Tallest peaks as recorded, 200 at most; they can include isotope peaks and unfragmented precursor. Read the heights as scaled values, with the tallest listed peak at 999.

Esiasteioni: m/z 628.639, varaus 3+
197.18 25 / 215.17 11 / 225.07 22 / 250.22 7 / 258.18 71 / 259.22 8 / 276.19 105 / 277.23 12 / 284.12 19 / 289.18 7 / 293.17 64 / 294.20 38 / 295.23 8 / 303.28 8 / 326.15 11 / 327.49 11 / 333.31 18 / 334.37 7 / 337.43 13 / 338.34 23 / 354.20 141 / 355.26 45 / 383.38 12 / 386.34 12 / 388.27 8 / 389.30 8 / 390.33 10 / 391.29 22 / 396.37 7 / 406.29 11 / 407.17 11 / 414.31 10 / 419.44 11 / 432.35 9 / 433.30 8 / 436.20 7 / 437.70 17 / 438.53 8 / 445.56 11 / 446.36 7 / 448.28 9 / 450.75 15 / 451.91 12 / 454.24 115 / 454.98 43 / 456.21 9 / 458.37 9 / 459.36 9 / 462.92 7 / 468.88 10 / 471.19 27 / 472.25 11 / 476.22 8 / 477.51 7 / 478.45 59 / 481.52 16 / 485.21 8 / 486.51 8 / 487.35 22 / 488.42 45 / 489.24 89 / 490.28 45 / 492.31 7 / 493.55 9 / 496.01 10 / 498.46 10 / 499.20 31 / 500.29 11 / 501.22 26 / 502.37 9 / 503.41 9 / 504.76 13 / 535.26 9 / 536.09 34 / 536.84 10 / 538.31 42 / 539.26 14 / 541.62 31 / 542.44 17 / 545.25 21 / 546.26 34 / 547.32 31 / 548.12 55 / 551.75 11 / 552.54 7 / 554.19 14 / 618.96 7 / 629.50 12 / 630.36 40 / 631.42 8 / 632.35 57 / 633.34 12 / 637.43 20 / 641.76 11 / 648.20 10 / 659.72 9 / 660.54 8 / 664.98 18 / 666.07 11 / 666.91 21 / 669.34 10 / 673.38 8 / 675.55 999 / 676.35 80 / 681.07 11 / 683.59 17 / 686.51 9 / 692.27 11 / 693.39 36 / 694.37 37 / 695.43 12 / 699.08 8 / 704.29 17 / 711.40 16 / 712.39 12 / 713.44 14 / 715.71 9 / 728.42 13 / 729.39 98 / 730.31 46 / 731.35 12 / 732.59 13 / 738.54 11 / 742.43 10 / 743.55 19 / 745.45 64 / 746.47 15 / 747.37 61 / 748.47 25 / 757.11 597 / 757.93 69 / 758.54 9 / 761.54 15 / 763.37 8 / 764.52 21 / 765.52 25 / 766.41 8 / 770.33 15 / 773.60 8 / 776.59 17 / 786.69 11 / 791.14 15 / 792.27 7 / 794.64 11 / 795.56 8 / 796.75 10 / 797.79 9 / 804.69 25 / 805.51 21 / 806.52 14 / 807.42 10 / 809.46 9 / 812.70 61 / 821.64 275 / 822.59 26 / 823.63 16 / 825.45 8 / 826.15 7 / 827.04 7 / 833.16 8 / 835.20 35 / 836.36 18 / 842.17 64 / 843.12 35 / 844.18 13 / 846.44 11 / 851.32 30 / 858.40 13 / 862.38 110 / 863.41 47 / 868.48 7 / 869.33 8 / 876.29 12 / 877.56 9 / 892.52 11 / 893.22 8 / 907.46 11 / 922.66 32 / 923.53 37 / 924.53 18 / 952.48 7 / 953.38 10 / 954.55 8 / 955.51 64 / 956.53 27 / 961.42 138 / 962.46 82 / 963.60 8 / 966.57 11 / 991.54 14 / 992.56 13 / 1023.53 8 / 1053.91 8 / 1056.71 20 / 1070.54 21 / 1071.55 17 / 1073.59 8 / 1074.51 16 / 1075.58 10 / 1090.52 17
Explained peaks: 276.19 [y2], 391.29 [y3], 538.31 [y4], 454.24 [y7++], 675.55 [y11++], 757.11 [y12++], 821.64 [y13++], 862.38 [b7], 489.24 [b8++], 546.26 [b9++], 258.18 [y2-H2O], 225.07 [b2-H2O], 354.20 [b3-H2O], 729.39 [b6-H2O], 355.26 [b3-H2O isotope], 539.26 [y4 isotope], 730.31 [b6-H2O isotope], 863.41 [b7 isotope]
Match: EIEYLVDDNRVFDEK
Est. probability: 0.99
Other contenders: none close
Molecular formula: C83H126N20O30; Intensity explained: 46%; From protein: Uncharacterized protein (Bd2680, Q6MJT8); Taxon: Bdellovibrio bacteriovorus; Precursor neutral mass: 1882.895 Da

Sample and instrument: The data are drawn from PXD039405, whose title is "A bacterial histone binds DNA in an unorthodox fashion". The sample: organism: Bdellovibrio bacteriovorus; material: cells; extract: sucrose gradient top fraction (soluble cytosolic proteins); method: LTQ Orbitrap Velos, CID, 120 min stepped gradient. Digested with trypsin. Fragmentation mode: CID. Fragment tolerance: 0.5 m/z.